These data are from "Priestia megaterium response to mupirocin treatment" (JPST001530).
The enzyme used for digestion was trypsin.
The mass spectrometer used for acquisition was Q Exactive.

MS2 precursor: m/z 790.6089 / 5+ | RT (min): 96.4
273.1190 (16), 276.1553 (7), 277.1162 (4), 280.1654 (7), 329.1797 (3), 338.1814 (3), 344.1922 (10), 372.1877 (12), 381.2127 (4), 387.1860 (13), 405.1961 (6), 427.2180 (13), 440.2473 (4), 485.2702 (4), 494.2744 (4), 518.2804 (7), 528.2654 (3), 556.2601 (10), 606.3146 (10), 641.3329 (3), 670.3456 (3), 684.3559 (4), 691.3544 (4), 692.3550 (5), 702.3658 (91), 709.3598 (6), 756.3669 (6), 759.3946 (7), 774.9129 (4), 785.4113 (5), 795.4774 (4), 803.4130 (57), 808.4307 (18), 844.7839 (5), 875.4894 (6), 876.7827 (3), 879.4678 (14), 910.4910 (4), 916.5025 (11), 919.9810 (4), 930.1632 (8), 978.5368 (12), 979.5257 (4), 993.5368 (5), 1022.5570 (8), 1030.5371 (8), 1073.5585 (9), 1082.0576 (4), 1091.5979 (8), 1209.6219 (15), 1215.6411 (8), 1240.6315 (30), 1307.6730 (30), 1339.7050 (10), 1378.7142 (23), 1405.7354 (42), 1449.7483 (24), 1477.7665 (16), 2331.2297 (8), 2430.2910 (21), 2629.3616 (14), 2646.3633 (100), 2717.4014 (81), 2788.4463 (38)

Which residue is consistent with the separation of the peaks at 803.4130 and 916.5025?
The observed gap, 113.0895, agrees with the residue mass of leucine or isoleucine (L/I), 113.0841.

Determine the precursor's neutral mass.
Subtract 1.00728 from the m/z and multiply the result by 5: 3948.008 Da.

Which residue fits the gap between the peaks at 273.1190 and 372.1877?
Peak-to-peak difference 99.0687; matches valine (V), residue mass 99.0684.

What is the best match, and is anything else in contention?
TGNVLSHVAVFDVPHYDRPILVTDAAMNITPSLEEK
Assignment confidence: almost certain

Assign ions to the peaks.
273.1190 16 b3
276.1553 7 y2
277.1162 4 unassigned
280.1654 7 unassigned
329.1797 3 internal-NIT
338.1814 3 internal-LSH
344.1922 10 a4
372.1877 12 b4
381.2127 4 unassigned
387.1860 13 y3-H2O
405.1961 6 y3
427.2180 13 internal-PSLE
440.2473 4 unassigned
485.2702 4 b5
494.2744 4 unassigned
518.2804 7 y4
528.2654 3 unassigned
556.2601 10 internal-PSLEE
606.3146 10 unassigned
641.3329 3 unassigned
670.3456 3 b13 2+
684.3559 4 y6-H2O
691.3544 4 b7-H2O
692.3550 5 unassigned
702.3658 91 y6
709.3598 6 b7
756.3669 6 unassigned
759.3946 7 unassigned
774.9129 4 unassigned
785.4113 5 y7-H2O
795.4774 4 unassigned
803.4130 57 y7
808.4307 18 b8
844.7839 5 unassigned
875.4894 6 unassigned
876.7827 3 unassigned
879.4678 14 b9
910.4910 4 unassigned
916.5025 11 y8
919.9810 4 unassigned
930.1632 8 unassigned
978.5368 12 b10
979.5257 4 unassigned
993.5368 5 unassigned
1022.5570 8 unassigned
1030.5371 8 y9
1073.5585 9 unassigned
1082.0576 4 unassigned
1091.5979 8 unassigned
1209.6219 15 unassigned
1215.6411 8 b22 2+
1240.6315 30 b12
1307.6730 30 unassigned
1339.7050 10 b13
1378.7142 23 unassigned
1405.7354 42 unassigned
1449.7483 24 unassigned
1477.7665 16 unassigned
2331.2297 8 b21
2430.2910 21 b22
2629.3616 14 b24-NH3
2646.3633 100 b24
2717.4014 81 b25
2788.4463 38 b26

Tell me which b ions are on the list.
b3, b4, b5, b7, b8, b9, b10, b12, b13, b21, b22, b24, b25 and b26.

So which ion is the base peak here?
m/z 2646.3633 corresponds to b24, i.e. the first 24 residues (TGNVLSHVAVFDVPHYDRPILVTD), charge 1+.

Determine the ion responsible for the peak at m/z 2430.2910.
Identity of m/z 2430.2910: b22 - the first 22 residues (TGNVLSHVAVFDVPHYDRPILV), charge 1+.